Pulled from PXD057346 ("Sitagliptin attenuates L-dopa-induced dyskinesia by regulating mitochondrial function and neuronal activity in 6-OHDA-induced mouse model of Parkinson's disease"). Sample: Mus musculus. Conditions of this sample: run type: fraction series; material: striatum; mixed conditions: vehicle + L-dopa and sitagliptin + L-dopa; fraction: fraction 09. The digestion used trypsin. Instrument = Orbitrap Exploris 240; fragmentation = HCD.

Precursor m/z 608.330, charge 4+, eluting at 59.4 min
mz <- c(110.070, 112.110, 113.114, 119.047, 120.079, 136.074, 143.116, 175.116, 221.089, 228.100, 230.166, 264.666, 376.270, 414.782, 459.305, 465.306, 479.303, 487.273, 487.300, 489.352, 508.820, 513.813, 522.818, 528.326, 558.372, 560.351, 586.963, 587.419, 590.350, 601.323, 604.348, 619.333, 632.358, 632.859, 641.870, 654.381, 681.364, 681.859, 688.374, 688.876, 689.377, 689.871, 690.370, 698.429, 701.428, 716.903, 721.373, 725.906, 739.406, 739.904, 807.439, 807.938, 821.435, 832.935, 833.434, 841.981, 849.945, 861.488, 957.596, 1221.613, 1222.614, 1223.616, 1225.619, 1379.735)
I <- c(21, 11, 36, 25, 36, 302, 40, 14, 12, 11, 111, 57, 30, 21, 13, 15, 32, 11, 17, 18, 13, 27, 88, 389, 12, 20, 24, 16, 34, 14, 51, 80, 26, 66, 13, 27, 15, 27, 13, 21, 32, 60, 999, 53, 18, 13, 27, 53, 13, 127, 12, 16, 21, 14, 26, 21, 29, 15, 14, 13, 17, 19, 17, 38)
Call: (tmt)-K(tmt)IQESYGDVYGIC(cam)T(-h2o)K(tmt) (prob. 90%)
PTMs: a TMT 6/10/11-plex tag on the N-terminus, a TMT 6/10/11-plex tag on K1, carbamidomethylation on C13, dehydration on T14 and a TMT 6/10/11-plex tag on K15; Calculated monoisotopic mass: 2429.3233 Da; Cleavages seen: 13 of 14; Source protein: Plasma membrane calcium-transporting ATPase 1 (Atp2b1, G5E829); Species: Mus musculus; Observed mass: 2429.291 Da; Order not fixed by the main ion series: I2-Q3
Interpreted peaks: Imm-Y (136.074), int(YG) (221.089), cleaved tag (230.166), y1 (376.270), b3²⁺ (414.782), y2 (459.305), b4²⁺ (479.303), b5-H2O²⁺ (513.813), b5²⁺ (522.818), b1 (587.419), y3-H2O (601.323), b6²⁺ (604.348), y3 (619.333), b7²⁺ (632.859), b8-H2O²⁺ (681.364), b8-NH3²⁺ (681.859), b8²⁺ (690.370), b9²⁺ (739.904), b10²⁺ (821.435), b11²⁺ (849.945), b4 (957.596), y9 (1223.616), b8 (1379.735)